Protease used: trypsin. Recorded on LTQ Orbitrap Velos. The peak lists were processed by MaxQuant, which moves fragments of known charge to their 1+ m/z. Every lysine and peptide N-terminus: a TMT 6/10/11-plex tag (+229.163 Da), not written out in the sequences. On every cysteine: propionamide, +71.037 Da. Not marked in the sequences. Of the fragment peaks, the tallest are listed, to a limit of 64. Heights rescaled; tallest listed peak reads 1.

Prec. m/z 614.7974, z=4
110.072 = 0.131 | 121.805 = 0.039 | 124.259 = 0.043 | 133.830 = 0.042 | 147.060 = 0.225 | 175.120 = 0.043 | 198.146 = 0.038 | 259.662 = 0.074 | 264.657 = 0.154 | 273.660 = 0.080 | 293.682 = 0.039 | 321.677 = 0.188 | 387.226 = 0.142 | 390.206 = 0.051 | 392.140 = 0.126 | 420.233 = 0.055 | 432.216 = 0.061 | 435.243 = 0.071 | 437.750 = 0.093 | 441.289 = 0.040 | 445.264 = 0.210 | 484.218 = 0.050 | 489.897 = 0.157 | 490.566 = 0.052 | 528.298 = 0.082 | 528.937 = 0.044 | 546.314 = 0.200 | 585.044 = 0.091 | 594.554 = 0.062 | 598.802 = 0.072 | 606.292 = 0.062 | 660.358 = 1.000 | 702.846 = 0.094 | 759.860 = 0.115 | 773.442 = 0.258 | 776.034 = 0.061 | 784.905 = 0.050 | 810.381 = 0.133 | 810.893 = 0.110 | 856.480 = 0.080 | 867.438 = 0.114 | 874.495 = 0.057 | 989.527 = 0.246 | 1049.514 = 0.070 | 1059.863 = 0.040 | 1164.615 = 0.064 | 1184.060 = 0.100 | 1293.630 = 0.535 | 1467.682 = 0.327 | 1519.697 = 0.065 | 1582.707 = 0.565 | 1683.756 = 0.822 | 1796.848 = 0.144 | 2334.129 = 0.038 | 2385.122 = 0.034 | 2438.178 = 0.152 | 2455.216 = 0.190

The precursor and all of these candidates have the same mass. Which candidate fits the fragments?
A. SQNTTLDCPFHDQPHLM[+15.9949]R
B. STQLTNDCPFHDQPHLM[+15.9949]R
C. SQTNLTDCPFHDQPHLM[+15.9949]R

C. In terms of matched b and y ions, the counts are 12 for A, 10 for B and 15 for C.

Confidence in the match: 99%
Marked peaks: 110.072: immonium H; 175.120: y1; 435.243: y3; 445.264: b2; 489.897: y11^3+; 528.298: b3-H2O; 546.314: b3; 598.802: precursor-CH4SO^4+; 660.358: b4; 773.442: b5; 856.480: b6-H2O; 874.495: b6; 989.527: b7; 1049.514: y8; 1293.630: y10; 1467.682: y11; 1582.707: y12; 1683.756: y13; 1796.848: y14